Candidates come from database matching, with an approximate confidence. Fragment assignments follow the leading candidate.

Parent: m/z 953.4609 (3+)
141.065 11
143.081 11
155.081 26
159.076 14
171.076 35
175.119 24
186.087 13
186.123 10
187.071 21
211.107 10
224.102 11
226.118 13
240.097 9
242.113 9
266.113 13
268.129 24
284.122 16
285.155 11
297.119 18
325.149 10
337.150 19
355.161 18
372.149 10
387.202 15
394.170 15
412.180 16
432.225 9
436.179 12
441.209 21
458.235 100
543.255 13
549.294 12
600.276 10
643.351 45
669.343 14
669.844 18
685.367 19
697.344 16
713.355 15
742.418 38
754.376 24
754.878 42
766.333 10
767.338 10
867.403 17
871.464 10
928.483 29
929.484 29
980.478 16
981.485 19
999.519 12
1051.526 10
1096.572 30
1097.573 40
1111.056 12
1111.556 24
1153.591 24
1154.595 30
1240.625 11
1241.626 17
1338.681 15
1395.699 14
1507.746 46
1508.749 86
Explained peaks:
175.119: y1
458.235: y4
643.351: y6
742.418: y7
871.464: y8
928.483: y9
999.519: y10
1096.572: y11
1153.591: y12
1240.625: y13
669.343: y14++
1507.746: y16
754.376: y16++
187.071: b2
372.149: b4
441.209: y4-NH3
285.155: y5-NH3++
297.119: b3-H2O
159.076: a2
224.102: int(GPS-H2O)
226.118: int(GPA)
242.113: int(GPS)
266.113: int(PGE-H2O)
268.129: int(GPP[Oxidation])
284.122: int(PGE)
325.149: int(GPP[Oxidation]G)
355.161: int(P[Oxidation]GPS)
412.180: int(EQGP)
543.255: int(PP[Oxidation]GFQ)
600.276: int(PP[Oxidation]GFQG)
669.844: y14++ iso1
754.878: y16++ iso1
929.484: y9 iso1
1097.573: y11 iso1
1154.595: y12 iso1
Match: GEQGPP[Oxidation]GPP[Oxidation]GFQGLP[Oxidation]GPSGPAGEVGKPGER
Confidence in the match: very low
Measured neutral mass: 2857.361 Da

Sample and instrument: Organism(s): Homo sapiens. Cryo-milled skin was extracted step-wise into a cellular fraction (NaCl/CHAPS), a soluble ECM fraction (chaotrope) and an insoluble ECM fraction (CNBr digest). Each fraction was digested by FASP with trypsin and analysed by nanoLC C18 120-min gradient on an LTQ Orbitrap Velos with top-20 CID. Recorded for this sample: material: skin, hip; extract: insoluble ECM fraction (CNBr digest). The protease used was trypsin. Run on LTQ Orbitrap Velos.